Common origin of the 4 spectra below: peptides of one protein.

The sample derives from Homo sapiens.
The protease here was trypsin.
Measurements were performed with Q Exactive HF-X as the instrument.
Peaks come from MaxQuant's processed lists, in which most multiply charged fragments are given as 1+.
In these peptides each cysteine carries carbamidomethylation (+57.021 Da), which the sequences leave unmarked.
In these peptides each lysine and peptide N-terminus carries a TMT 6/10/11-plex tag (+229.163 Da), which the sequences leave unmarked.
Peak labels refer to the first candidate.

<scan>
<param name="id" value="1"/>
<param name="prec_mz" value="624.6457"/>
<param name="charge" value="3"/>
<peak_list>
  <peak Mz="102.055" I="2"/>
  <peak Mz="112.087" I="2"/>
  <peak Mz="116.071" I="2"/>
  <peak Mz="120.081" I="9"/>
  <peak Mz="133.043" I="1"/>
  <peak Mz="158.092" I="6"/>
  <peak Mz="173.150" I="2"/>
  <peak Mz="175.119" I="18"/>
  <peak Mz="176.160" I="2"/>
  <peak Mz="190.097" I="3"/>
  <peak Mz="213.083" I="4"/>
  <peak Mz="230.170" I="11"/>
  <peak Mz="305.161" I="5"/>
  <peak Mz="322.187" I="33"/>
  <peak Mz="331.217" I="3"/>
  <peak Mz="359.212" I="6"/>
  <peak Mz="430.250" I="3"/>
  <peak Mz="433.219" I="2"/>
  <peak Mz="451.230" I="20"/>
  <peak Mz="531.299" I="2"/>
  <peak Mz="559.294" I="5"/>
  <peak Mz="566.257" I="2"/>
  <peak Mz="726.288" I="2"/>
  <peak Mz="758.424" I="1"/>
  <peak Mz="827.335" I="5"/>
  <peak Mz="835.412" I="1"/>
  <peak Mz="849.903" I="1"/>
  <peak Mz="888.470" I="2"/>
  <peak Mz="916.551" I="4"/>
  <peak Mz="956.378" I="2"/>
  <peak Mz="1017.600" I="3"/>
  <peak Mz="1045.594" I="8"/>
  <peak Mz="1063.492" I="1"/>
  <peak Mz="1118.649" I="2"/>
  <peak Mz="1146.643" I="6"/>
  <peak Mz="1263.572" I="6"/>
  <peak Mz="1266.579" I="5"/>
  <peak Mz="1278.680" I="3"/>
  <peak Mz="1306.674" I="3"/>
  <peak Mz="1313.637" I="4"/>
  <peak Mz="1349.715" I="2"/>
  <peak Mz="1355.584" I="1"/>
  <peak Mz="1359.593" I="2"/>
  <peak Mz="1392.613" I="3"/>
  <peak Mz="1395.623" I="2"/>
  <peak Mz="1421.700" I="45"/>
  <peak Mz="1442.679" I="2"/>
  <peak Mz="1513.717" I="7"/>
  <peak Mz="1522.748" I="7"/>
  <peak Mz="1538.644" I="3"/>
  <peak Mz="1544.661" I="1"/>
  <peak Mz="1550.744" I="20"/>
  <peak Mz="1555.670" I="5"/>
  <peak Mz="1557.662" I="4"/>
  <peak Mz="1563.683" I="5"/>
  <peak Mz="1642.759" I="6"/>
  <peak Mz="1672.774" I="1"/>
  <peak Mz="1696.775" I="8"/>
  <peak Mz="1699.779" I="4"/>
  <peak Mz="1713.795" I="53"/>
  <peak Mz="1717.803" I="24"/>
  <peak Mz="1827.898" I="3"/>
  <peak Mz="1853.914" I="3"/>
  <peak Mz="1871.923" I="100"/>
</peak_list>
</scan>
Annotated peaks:
1871.923 → p
1421.700 → b8
322.187 → y2
451.230 → y3
1550.744 → b9
175.119 → y1
230.170 → cleaved tag
120.081 → F immonium
1045.594 → b5
1522.748 → a9
1513.717 → y10
359.212 → b1
158.092 → y1-NH3
1146.643 → b6
827.335 → y6
559.294 → b3
305.161 → y2-NH3
1313.637 → y8
916.551 → b4
1017.600 → a5
331.217 → a1
430.250 → b2
1306.674 → b7
1278.680 → a7
956.378 → y7
112.087 → R-NH3 immonium
1442.679 → y9
102.055 → E immonium
1118.649 → a6
726.288 → y5
531.299 → a3
566.257 → y4
433.219 → y3-H2O
133.043 → C(cam) immonium
Assignment: EAEKETCDEFR
Confidence: 99%
Lower-ranked matches: none

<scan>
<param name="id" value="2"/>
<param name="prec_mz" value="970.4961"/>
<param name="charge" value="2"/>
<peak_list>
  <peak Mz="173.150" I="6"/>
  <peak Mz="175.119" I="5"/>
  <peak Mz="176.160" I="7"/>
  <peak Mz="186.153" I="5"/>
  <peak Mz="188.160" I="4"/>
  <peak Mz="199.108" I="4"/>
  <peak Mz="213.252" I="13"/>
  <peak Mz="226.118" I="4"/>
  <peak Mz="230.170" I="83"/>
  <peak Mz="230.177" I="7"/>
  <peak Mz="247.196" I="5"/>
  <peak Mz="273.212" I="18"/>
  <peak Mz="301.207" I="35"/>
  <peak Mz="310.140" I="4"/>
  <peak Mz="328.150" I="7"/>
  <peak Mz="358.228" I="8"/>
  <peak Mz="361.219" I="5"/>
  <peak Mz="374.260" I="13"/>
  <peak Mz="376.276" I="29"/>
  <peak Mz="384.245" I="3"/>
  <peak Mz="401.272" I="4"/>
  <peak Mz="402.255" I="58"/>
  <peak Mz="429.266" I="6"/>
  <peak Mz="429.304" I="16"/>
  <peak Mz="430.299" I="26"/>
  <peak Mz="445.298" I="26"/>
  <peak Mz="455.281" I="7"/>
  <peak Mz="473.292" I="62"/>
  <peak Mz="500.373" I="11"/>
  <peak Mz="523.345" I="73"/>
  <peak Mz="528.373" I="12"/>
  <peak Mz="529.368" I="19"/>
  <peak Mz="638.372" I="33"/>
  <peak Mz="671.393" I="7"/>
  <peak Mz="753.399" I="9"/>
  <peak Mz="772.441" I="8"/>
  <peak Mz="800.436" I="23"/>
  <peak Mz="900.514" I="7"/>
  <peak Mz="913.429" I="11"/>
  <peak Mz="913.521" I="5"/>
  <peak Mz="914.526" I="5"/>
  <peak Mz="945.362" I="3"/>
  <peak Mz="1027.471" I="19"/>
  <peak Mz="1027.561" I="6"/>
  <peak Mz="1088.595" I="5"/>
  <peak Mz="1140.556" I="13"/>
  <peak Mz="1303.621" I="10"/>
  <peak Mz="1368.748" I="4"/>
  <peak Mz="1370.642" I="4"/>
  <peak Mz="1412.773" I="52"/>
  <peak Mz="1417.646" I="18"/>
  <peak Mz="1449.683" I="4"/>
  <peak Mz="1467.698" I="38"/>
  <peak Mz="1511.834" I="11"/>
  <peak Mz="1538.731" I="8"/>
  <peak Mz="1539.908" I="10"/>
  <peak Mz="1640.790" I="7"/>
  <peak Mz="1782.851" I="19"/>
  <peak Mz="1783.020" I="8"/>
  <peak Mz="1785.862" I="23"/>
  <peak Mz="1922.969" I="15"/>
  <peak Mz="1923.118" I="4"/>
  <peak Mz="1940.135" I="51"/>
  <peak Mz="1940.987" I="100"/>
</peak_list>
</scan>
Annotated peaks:
230.170 → cleaved tag
523.345 → y2
473.292 → b3
402.255 → b2
1467.698 → y10
301.207 → b1
638.372 → y3
376.276 → y1
445.298 → a3
800.436 → b6
1027.471 → y6
273.212 → a1
1417.646 → b11
1140.556 → y7
374.260 → a2
913.429 → y5
753.399 → y4
1538.731 → y11
772.441 → a6
671.393 → b5
455.281 → b3-H2O
328.150 → int(PTE)
1027.561 → b8
914.526 → b7 13C
913.521 → b7
199.108 → int(PT)
1449.683 → y10-H2O
1370.642 → y9
310.140 → int(PTE-H2O)
384.245 → b2-H2O
Assignment: ATAPTELNCDDFK
Confidence: 99%
Lower-ranked matches: none

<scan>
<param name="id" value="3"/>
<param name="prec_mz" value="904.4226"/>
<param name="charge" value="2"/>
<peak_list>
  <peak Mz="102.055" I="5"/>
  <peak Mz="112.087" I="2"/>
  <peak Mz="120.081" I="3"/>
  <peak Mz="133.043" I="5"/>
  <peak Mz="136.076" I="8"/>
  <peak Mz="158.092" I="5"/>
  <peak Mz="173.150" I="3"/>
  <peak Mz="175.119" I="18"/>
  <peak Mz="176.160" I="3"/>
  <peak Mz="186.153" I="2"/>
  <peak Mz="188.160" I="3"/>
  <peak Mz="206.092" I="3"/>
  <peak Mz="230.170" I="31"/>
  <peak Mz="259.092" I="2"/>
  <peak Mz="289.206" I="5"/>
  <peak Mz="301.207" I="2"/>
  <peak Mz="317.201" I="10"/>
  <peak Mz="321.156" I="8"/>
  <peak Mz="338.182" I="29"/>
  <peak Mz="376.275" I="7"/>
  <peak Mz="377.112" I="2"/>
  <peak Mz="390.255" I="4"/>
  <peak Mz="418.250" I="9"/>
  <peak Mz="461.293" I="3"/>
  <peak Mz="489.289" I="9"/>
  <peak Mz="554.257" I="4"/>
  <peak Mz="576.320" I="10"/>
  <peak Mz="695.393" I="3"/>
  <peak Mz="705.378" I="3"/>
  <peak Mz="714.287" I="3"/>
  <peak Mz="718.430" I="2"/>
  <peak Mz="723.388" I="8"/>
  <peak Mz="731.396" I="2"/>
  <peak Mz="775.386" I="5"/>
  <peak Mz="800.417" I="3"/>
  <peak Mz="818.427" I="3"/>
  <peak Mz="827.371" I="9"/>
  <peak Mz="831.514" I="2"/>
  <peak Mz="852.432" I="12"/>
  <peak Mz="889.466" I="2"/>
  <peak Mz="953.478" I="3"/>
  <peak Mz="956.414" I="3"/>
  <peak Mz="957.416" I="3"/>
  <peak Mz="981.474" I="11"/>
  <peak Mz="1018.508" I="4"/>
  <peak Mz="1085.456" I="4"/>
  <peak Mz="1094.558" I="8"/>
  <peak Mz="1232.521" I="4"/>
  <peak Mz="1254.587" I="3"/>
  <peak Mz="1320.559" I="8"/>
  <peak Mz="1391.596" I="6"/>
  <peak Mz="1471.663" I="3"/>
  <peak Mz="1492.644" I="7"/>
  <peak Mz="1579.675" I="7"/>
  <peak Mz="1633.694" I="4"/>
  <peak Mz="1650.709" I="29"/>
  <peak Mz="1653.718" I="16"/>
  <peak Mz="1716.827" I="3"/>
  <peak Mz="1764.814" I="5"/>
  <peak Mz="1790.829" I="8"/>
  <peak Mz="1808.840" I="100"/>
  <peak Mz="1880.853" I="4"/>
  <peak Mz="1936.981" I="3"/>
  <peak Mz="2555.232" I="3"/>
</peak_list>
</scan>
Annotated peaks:
230.170 → cleaved tag
338.182 → y2
175.119 → y1
852.432 → b6
981.474 → b7
317.201 → b1
576.320 → b4
827.371 → y6
418.250 → b2
489.289 → b3
321.156 → y2-NH3
1094.558 → b8
136.076 → Y immonium
723.388 → b5
289.206 → a1
158.092 → y1-NH3
133.043 → C(cam) immonium
102.055 → E immonium
1232.521 → y9
390.255 → a2
554.257 → y4
1085.456 → y8
461.293 → a3
957.416 → y7 13C
705.378 → b5-H2O
956.414 → y7
714.287 → y5
695.393 → a5
1254.587 → b9
120.081 → F immonium
953.478 → a7
377.112 → int(CSE)
112.087 → R-NH3 immonium
Assignment: STASFEELCSEYR
Confidence: 99%
Lower-ranked matches: none

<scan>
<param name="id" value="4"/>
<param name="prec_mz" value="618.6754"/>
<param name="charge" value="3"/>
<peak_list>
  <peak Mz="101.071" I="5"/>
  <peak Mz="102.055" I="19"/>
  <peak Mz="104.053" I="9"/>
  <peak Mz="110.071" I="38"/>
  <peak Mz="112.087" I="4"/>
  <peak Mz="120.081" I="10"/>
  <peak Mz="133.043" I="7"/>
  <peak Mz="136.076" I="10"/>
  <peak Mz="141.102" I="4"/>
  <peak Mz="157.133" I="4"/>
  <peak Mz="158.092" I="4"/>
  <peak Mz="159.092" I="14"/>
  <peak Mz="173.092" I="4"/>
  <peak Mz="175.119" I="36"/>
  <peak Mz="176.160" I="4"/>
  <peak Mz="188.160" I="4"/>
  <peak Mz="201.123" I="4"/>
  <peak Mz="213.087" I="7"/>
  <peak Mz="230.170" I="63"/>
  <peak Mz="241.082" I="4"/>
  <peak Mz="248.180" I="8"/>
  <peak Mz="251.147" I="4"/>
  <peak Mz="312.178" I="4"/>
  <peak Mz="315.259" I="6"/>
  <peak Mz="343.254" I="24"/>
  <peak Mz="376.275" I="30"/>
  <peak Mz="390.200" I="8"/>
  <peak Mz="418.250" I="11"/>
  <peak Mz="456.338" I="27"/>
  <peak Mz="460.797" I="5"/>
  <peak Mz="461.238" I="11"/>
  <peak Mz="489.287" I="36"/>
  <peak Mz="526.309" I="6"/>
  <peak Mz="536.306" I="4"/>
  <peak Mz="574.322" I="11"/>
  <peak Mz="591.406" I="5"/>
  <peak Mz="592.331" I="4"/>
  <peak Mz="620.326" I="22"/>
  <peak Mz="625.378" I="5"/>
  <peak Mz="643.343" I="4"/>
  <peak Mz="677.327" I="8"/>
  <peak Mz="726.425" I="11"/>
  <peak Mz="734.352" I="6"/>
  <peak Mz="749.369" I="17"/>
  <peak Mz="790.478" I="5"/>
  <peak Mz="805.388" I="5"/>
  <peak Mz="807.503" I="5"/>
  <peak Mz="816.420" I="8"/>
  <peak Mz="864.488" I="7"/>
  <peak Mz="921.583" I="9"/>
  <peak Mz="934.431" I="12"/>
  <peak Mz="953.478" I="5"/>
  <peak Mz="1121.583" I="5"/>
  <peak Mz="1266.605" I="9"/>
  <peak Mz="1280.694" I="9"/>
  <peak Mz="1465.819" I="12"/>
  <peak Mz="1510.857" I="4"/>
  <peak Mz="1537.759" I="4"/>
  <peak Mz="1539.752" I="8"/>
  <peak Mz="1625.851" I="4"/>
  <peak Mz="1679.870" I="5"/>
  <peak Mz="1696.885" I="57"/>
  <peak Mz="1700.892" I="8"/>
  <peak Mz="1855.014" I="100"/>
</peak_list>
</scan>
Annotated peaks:
230.170 → cleaved tag
175.119 → y1
102.055 → E immonium
934.431 → b6
574.322 → b3
461.238 → b2
120.081 → F immonium
1280.694 → y8
390.200 → b1
133.043 → C(cam) immonium
734.352 → b4
807.503 → y4
460.797 → y5++
805.388 → b5
101.071 → Q immonium
790.478 → y4-NH3
158.092 → y1-NH3
112.087 → R-NH3 immonium
Assignment: CALCAEIFKQR
Confidence: 99%
Lower-ranked matches: none

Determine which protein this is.
Serine protease inhibitor Kazal-type 5 (SPINK5, Q9NQ38).

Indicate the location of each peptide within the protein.
ATAPTELNCDDFK (89-101), CALCAEIFKQR (258-268), STASFEELCSEYR (429-441), EAEKETCDEFR (626-636).

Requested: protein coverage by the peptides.
That is 48 of 1064 residues, so 5%.